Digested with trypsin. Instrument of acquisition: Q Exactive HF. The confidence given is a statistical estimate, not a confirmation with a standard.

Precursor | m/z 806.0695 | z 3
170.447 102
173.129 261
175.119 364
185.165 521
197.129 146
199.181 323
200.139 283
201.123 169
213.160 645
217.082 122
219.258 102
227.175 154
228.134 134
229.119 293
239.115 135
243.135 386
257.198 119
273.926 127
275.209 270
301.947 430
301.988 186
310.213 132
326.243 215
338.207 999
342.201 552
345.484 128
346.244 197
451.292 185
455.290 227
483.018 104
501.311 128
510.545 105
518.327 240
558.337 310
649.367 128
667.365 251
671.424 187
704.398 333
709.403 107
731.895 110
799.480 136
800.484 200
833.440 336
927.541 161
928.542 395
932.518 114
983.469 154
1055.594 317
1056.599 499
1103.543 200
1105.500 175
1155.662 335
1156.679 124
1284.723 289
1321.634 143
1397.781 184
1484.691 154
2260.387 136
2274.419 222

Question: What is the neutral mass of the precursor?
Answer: M = (m/z − 1.00728) × 3 = 2415.187 Da.

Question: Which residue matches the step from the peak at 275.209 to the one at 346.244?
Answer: Observed difference: 71.035. Matching residue: alanine (A). Residue mass: 71.037.

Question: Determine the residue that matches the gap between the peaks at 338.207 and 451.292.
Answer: The two peaks differ by 113.085; this matches leucine or isoleucine (L/I), residue mass 113.084.

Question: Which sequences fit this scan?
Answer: {"[Gln->pyro-Glu]-QILLDTYYGRDYVEGETAAKK": "90%"}

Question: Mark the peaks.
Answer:
a2: 197.129
y2-18: 257.198
y2: 275.209
a3: 310.213
b3: 338.207
internal LLD: 342.201
y3: 346.244
b4: 451.292
internal ILLD: 455.290
y5-17: 501.311
y5: 518.327
b6-18: 649.367
b6: 667.365
y7: 704.398
y8: 833.440
y9: 932.518
y17^2: 983.469
b11: 1321.634
b12: 1484.691

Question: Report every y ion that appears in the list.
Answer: y2, y3, y5, y7, y8, y9 and y17.

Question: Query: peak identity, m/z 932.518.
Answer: Identity of m/z 932.518: y9 - the last 9 residues (VEGETAAKK), charge 1+.

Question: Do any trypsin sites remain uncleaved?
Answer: 2 left uncut: after R10 and K20.

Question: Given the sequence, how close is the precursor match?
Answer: That is an error of -3.8 ppm, since the calculated m/z is 806.0725.